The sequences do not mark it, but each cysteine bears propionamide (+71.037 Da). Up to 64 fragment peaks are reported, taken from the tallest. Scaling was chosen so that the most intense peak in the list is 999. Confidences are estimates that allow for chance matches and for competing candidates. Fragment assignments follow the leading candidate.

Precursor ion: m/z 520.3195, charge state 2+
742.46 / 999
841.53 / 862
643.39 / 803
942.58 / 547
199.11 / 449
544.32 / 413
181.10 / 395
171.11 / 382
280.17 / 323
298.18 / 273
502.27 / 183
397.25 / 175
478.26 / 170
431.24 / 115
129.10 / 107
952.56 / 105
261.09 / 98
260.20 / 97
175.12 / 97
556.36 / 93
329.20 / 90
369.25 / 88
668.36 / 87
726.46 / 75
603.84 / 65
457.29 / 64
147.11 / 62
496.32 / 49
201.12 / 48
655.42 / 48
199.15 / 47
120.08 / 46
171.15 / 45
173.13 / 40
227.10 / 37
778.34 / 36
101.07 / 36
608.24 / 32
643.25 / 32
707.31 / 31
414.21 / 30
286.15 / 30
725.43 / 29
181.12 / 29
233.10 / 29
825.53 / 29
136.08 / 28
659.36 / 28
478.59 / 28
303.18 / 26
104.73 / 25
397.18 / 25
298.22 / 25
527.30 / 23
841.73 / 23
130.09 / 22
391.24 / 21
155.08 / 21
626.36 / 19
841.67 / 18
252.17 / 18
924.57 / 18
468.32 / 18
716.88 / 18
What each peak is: y1 = 175.12, y2 = 303.18, y3 = 431.24, y4 = 544.32, y5 = 643.39, y6 = 742.46, y7 = 841.53, y8 = 942.58, b2 = 199.11, b3 = 298.18, b4 = 397.25, b5 = 496.32, y2-NH3 = 286.15, y3-NH3 = 414.21, y4-NH3 = 527.30, y6-NH3 = 725.43, y8-H2O = 924.57, b2-H2O = 181.10, b3-H2O = 280.17, a2 = 171.11, a4 = 369.25, a5 = 468.32, int. VV-CO = 171.15, int. TV-CO = 173.13, int. VV = 199.15, int. TV = 201.12, Imm-Q = 101.07
Putative peptide: PTVVVIQQR
Posterior probability: 99%
Modifications: none
Chemical formula: C46H82N14O13
Monoisotopic mass: 1038.6186 Da
Precursor mass error: +5.6 ppm
Explained intensity: 76%
Bond coverage: 8 of 8
Precursor neutral mass: 1038.624 Da
Order not fixed by the main ion series: none

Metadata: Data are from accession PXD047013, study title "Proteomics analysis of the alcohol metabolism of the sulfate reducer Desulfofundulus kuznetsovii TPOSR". The sample was obtained from Desulfofundulus sp. TPOSR. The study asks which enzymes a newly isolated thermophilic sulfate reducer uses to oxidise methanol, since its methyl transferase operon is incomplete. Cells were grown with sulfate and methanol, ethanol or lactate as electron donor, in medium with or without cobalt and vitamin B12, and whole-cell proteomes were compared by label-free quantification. The sample: strain: TPOSR (DSM 110707); genome: GCF_011393055.1; material: cells; treatment: lactate (20 mM) as electron donor; time: mid-exponential phase. Cleaved with trypsin. Acquisition details: instrument Orbitrap Exploris 480, fragmentation HCD.